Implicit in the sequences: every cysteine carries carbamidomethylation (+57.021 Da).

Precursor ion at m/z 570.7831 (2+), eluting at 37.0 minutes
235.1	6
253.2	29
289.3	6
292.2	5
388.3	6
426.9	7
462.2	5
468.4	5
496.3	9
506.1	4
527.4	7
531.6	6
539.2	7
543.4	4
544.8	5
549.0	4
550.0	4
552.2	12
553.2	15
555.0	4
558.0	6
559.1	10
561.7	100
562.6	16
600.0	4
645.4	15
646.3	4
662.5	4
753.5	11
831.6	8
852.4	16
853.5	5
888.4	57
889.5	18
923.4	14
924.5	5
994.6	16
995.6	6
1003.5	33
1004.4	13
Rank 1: HDGWAWVAAK (prob. 99%)
PTMs: none; Precursor mass error: +0.4 ppm; Backbone bonds with an ion: 8 of 9; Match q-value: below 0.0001; Residues whose order the peaks leave open: A5-W6
Assignments:
* 235.1 = b2-H2O
* 253.2 = b2
* 289.3 = y3
* 292.2 = b3-H2O
* 388.3 = y4
* 468.4 = a4
* 496.3 = b4
* 561.7 = precursor-H2O++
* 645.4 = y6
* 646.3 = y6 isotope
* 753.5 = b6
* 831.6 = y7
* 852.4 = b7
* 853.5 = b7 isotope
* 888.4 = y8
* 889.5 = y8 isotope
* 923.4 = b8
* 924.5 = b8 isotope
* 994.6 = b9
* 995.6 = b9 isotope
* 1003.5 = y9
* 1004.4 = y9 isotope

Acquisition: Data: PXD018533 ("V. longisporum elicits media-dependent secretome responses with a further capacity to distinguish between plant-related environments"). The origin of the sample is Verticillium longisporum. Recorded for this sample: strain: Vl43; material: culture supernatant (exoproteome); medium: simulated xylem medium; time: 4 days in test medium after 4 days pre-culture. Digestion enzyme: trypsin. The peptide ions were fragmented by CID; the mass spectrometer was LTQ Orbitrap Velos. The fragment scans are low resolution (about ±0.5 m/z).